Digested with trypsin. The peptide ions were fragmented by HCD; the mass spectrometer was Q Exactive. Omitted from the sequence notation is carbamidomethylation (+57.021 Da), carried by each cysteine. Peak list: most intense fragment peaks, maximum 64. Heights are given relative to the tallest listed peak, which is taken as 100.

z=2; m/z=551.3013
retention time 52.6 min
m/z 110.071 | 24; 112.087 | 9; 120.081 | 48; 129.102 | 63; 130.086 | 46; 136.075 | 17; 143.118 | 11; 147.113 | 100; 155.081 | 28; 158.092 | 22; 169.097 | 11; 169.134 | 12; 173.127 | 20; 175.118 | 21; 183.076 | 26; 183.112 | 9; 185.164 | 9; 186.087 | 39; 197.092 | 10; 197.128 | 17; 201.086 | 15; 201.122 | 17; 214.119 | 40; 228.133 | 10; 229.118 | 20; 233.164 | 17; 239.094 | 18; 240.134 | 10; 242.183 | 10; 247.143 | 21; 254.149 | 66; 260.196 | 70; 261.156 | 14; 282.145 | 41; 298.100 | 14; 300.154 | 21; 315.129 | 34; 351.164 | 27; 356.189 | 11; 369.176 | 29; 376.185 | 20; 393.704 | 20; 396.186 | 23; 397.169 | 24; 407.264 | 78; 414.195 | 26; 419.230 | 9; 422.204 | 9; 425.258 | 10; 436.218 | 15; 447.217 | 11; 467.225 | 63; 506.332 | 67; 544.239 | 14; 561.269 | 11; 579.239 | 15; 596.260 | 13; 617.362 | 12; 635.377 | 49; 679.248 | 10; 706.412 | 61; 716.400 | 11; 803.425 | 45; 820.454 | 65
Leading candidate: (-17.03)-QAVNAEVFLK
Match confidence: 0.99
Mods: cyclisation to pyroglutamate on the N-terminus; Calculated mass: 1100.5866 Da; Precursor error: +1.3 ppm; Share of listed intensity explained: 73%; Bonds covered: 8 of 9; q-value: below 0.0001; Neutral mass: 1100.588 Da; Order not shown by the fragments: Q1-A2
Peaks accounted for: 120.081 -> imm F; 129.102 -> y1-H2O; 130.086 -> y1-NH3; 147.113 -> y1; 155.081 -> a2; 158.092 -> internal-NA-CO; 183.076 -> b2; 186.087 -> internal-NA; 201.086 -> internal-AE; 201.122 -> internal-EV-CO; 214.119 -> internal-VN; 229.118 -> internal-EV; 247.143 -> internal-VF; 254.149 -> a3; 260.196 -> y2; 282.145 -> b3; 300.154 -> internal-AEV; 315.129 -> internal-NAE; 356.189 -> internal-AVNA; 376.185 -> internal-EVF; 396.186 -> b4; 407.264 -> y3; 414.195 -> internal-VNAE; 467.225 -> b5; 506.332 -> y4; 579.239 -> b6-NH3; 596.260 -> b6; 617.362 -> y5-H2O; 635.377 -> y5; 706.412 -> y6; 803.425 -> y7-NH3; 820.454 -> y7